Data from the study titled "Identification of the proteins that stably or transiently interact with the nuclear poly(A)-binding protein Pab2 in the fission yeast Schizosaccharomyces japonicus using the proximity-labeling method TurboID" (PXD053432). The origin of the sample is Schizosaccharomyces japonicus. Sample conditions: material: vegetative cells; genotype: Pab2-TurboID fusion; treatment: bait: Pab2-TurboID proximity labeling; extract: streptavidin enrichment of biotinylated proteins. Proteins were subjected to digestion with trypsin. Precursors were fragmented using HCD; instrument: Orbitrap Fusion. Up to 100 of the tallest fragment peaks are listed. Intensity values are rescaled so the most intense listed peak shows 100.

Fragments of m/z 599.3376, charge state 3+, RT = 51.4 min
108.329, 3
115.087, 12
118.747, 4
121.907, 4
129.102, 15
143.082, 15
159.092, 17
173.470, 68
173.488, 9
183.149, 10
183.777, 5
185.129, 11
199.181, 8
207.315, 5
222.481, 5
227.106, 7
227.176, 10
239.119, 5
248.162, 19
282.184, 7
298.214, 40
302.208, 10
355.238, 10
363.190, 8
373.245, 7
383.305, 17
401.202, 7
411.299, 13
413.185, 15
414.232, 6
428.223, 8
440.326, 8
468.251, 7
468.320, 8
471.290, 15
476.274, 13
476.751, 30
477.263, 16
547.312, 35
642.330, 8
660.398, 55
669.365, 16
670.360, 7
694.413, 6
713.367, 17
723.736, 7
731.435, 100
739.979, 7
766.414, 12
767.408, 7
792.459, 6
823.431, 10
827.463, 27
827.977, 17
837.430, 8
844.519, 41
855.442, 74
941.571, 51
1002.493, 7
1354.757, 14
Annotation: 115.087 (a2), 129.102 (y1-H2O), 143.082 (b2), 159.092 (immonium W), 185.129 (LA internal), 227.106 (PE internal), 248.162 (y2), 282.184 (PLA internal), 298.214 (LAI internal), 363.190 (y3), 413.185 (PEW internal), 428.223 (b8++), 471.290 (y9++), 476.274 (y4), 476.751 (b9++), 547.312 (y5), 660.398 (y6), 669.365 (b7), 731.435 (y7), 766.414 (b15-NH3++), 827.463 (y15++), 837.430 (b8-H2O), 844.519 (y8), 855.442 (b8), 941.571 (y9)
Proposed peptide: AAATKPEWPLAIALDTK - 0.99
Modified residues: none; Formula: C83H134N20O24; Theoretical neutral mass: 1794.9880 Da; Share of listed intensity explained: 64%; Backbone bonds with an ion: 10 of 16; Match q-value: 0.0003; Species: Schizosaccharomyces japonicus